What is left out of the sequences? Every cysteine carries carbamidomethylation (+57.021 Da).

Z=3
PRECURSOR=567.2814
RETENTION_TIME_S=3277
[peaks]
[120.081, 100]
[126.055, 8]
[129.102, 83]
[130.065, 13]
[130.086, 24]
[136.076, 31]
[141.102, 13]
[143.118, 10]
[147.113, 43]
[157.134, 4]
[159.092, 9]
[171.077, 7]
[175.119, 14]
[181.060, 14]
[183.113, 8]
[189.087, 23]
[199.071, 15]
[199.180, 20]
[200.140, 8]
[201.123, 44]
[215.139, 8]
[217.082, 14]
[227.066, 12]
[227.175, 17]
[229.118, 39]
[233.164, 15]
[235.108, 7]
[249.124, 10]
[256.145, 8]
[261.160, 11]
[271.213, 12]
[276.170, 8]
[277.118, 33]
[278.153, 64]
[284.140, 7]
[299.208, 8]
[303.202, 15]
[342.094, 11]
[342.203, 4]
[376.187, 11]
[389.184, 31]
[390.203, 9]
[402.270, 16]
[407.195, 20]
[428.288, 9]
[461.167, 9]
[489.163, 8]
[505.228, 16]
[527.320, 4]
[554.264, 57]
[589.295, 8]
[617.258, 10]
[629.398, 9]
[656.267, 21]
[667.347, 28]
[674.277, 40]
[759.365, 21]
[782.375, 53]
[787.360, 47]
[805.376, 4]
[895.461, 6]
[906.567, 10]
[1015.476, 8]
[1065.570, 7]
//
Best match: EDDFKGIIDLFEMK, probability 0.99
Modifications: none
Chemical formula: C77H118N16O25S
Intensity explained: 73%
Cleavages seen: 8 of 13
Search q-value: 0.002
Precursor neutral mass: 1698.822 Da
Fragment matches:
- 147.113: y1
- 278.153: y2
- 407.195: y3
- 554.264: y4
- 667.347: y5
- 782.375: y6
- 895.461: y7
- 1065.570: y9
- 805.376: b7
- 129.102: y1-H2O
- 130.086: y1-NH3
- 389.184: y3-H2O
- 227.066: b2-H2O
- 342.094: b3-H2O
- 489.163: b4-H2O
- 617.258: b5-H2O
- 674.277: b6-H2O
- 787.360: b7-H2O
- 1015.476: b9-H2O
- 217.082: a2
- 199.180: int(II-CO)
- 201.123: int(ID-CO)
- 227.175: int(II)
- 229.118: int(ID)
- 233.164: int(LF-CO)
- 249.124: int(FE-CO)
- 261.160: int(LF)
- 276.170: int(FK)
- 277.118: int(FE)
- 299.208: int(KGI)
- 342.203: int(IID)
- 376.187: int(DLF)
- 390.203: int(LFE)
- 505.228: int(DLFE)
- 120.081: F immonium

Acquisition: Cleaved with trypsin. Run on Q Exactive, fragmented with HCD.